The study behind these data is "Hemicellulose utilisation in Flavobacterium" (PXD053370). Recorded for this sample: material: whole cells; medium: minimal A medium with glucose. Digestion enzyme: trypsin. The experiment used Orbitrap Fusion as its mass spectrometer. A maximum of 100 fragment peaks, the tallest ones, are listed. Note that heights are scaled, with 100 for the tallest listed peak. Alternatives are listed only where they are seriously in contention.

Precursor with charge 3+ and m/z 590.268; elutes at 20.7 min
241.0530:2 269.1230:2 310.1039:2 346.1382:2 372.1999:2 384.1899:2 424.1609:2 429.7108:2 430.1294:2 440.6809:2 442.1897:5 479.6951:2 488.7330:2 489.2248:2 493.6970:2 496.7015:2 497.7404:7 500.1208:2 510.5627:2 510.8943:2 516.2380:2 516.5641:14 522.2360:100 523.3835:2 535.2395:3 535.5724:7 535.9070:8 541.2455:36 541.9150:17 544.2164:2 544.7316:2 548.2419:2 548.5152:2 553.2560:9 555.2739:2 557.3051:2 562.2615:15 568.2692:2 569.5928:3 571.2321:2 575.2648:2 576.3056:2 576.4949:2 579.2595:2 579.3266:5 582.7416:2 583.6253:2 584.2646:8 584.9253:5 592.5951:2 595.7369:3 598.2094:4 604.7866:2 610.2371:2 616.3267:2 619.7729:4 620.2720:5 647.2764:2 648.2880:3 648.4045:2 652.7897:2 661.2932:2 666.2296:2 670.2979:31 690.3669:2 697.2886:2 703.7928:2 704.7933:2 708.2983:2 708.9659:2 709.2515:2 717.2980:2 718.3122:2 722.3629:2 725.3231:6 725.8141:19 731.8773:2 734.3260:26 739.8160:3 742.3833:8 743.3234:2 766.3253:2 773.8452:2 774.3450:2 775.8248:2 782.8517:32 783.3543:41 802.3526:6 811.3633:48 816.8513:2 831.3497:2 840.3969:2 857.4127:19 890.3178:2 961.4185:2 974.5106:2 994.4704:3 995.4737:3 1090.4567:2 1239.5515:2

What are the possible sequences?
* FGPQTDEHDYEFKR 99%

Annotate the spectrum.
579.3266 y4 | 742.3833 y5 | 857.4127 y6 | 994.4704 y7 | 497.7404 y7^2 | 562.2615 y8^2 | 619.7729 y9^2 | 670.2979 y10^2 | 734.3260 y11^2 | 782.8517 y12^2 | 522.2360 y12^3 | 811.3633 y13^2 | 541.2455 y13^3 | 595.7369 b10^2 | 488.7330 y7-18^2 | 489.2248 y7-17^2 | 553.2560 y8-18^2 | 661.2932 y10-18^2 | 725.3231 y11-18^2 | 725.8141 y11-17^2 | 773.8452 y12-18^2 | 774.3450 y12-17^2 | 802.3526 y13-18^2 | 584.2646 precursor-18^3 | 442.1897 int. PQTD | 571.2321 int. PQTDE | 620.2720 y9^2 M+1 | 783.3543 y12^2 M+1 | 995.4737 y7 M+1